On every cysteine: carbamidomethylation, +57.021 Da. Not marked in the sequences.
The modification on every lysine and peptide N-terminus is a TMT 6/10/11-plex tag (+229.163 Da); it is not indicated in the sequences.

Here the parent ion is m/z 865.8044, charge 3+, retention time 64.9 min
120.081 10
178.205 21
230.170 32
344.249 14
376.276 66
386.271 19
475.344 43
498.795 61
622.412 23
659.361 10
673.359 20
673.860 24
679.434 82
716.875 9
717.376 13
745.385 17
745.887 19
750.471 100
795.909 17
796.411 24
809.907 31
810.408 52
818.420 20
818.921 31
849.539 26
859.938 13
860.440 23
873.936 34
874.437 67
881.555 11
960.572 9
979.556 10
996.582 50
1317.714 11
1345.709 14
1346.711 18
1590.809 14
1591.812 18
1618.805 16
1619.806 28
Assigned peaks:
750.471	y_5
679.434	y_4
874.437	b_13^2 M+1
376.276	y_1
498.795	b_6^2
810.408	b_12^2 M+1
996.582	b_6
475.344	y_2
873.936	b_13^2
230.170	cleaved tag
809.907	b_12^2
1619.806	b_12 M+1
849.539	y_6
673.860	b_9^2 M+1
622.412	y_3
673.359	b_9^2
386.271	b_1
745.887	b_11^2 M+1
1591.812	a_12 M+1
1346.711	b_9 M+1
745.385	b_11^2
1618.805	b_12
1590.809	a_12
1345.709	b_9
717.376	b_10^2 M+1
881.555	b_5
1317.714	a_9
979.556	b_6-NH3
120.081	imm F
960.572	y_7-NH3
716.875	b_10^2
First choice: RPWLVDYGESGEQVAGFVK (confidence 99%)
PTMs: only the fixed ones
Molecular formula: C114[13C]8H185N27[15N]2O33
Calculated monoisotopic mass: 2594.3899 Da
Mass error: +0.6 ppm
Matched intensity: 85%
Bond coverage: 13 of 18
Protein match: Lysosomal protective protein (Ctsa, P16675)
Location: 418-436
Measured neutral mass: 2594.391 Da

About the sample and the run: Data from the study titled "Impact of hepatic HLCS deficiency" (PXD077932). Origin (species): Mus musculus. The digestion used trypsin. Instrument: Orbitrap Fusion Lumos, HCD.